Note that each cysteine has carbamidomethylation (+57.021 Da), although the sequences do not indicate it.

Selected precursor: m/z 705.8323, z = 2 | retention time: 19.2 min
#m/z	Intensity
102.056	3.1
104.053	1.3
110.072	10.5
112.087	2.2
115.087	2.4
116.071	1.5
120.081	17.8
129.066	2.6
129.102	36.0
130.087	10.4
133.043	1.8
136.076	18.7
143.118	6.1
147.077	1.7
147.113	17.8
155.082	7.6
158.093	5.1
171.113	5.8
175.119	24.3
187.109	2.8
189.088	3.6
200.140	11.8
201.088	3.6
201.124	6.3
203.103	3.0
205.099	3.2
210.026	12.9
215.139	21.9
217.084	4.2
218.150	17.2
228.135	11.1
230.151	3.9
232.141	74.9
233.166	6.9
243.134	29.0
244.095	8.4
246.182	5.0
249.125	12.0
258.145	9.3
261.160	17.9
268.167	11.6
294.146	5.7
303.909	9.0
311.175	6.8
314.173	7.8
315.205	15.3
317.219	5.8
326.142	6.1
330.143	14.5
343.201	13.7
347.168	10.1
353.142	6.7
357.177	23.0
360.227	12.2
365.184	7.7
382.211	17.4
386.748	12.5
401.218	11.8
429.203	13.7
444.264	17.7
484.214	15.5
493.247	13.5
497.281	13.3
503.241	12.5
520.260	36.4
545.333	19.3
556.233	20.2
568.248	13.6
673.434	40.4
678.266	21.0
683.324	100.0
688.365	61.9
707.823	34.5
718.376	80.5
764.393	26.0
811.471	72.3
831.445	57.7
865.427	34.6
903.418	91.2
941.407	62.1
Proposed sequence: IENLEEYCNVK (prob. 0.99)
Chemical formula: C60H95N15O22S; Monoisotopic mass: 1409.6497 Da; Intensity explained: 26%; Cleavages seen: 8 of 10; Observed mass: 1409.650 Da; Stretches of unproven order: I1-E2
Marked peaks: 147.113 (y1), 246.182 (y2), 360.227 (y3), 520.260 (y4), 683.324 (y5), 941.407 (y7), 243.134 (b2), 357.177 (b3), 129.102 (y1-18), 130.087 (y1-17), 343.201 (y3-17), 215.139 (a2), 102.056 (Imm-E), 133.043 (Imm-C(cam)), 136.076 (Imm-Y)

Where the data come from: Biological source: Polytomella sp. SAG 198.80. Recorded for this sample: strain: SAG 198.80; material: cells; medium: HBP medium with butyrate (1 gC/L); time: exponential growth phase. For digestion, trypsin was used. The instrument was Q Exactive HF.